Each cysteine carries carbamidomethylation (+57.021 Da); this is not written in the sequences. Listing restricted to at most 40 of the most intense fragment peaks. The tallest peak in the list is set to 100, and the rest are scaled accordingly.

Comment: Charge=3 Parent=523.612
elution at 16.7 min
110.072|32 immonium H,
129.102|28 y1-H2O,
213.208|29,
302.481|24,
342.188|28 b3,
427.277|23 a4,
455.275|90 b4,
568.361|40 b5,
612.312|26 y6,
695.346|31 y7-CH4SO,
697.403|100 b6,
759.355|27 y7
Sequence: RGQLIEIM[Oxidation]AHEAGK
How sure: 90%
Modifications: oxidation on M8
Molecular formula: C66H113N21O21S
Calculated monoisotopic mass: 1567.8141 Da
Matched intensity: 89%
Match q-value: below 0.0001
Residues the ladder does not order: R1-Q3, A9-K14

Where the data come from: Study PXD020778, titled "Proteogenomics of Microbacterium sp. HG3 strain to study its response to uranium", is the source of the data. Source species: Microbacterium sp. Protease used: trypsin. The instrument used was Q Exactive HF.